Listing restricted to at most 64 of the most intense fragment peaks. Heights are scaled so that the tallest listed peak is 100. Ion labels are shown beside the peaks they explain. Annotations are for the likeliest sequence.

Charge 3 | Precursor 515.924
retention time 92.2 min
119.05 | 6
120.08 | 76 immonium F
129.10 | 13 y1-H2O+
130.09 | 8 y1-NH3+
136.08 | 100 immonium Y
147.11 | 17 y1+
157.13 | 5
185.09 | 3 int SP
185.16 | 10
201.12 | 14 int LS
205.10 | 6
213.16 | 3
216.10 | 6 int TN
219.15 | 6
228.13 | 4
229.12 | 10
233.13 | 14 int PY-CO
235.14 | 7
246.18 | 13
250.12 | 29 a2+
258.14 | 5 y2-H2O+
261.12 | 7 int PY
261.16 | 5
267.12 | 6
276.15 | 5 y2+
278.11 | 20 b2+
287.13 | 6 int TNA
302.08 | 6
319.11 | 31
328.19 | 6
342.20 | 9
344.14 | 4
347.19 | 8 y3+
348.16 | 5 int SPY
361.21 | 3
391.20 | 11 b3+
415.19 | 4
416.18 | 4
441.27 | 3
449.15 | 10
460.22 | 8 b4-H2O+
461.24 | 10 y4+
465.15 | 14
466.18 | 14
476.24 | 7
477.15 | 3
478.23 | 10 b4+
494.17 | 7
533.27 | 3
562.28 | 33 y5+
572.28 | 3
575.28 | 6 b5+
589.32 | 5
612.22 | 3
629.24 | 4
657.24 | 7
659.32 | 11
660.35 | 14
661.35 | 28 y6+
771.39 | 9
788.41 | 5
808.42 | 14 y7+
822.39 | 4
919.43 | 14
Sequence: (cam)-GYLSPYFVTNAEK (70%)
Precursor neutral mass: 1544.750 Da

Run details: Experimental condition: organism: Helicobacter pylori. The protease here was trypsin.